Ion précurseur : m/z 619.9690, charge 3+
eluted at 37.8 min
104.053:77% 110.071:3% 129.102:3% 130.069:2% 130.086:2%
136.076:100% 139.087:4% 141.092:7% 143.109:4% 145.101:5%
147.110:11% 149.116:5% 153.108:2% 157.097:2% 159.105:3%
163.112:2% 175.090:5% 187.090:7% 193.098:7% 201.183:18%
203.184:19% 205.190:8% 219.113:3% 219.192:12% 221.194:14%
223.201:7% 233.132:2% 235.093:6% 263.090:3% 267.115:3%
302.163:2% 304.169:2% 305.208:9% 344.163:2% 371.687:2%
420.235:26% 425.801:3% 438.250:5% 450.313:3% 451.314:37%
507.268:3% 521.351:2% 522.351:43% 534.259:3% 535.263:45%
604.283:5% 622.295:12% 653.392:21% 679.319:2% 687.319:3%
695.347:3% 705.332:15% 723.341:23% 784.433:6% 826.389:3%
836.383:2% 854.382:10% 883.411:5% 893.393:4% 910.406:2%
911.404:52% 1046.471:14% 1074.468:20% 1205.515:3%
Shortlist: {"[iTRAQ8plex]-DN[Deamidated]STMGYMMAK[iTRAQ8plex]": "99%"}
Share of listed intensity explained: 72%; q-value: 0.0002; Observed mass: 1856.885 Da; Order not shown by the fragments: none
Ion assignments: 104.053 [immonium M], 136.076 [immonium Y], 305.208 [cleaved tag], 420.235 [b1], 451.314 [y1], 507.268 [a2], 522.351 [y2], 535.263 [b2], 604.283 [b3-H2O], 622.295 [b3], 653.392 [y3], 695.347 [a4], 705.332 [b4-H2O], 723.341 [b4], 784.433 [y4], 826.389 [a5], 854.382 [b5], 883.411 [a6], 893.393 [b6-H2O], 911.404 [b6], 1046.471 [a7], 1074.468 [b7], 1205.515 [b8]

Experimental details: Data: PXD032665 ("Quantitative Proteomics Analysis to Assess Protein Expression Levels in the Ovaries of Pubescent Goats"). Sample species: Capra hircus. Recorded for this sample: strain: Anhui white goat; material: ovary; itraq mix: prepubertal and pubertal ovaries. The protease used was trypsin. Data acquired on Q Exactive HF.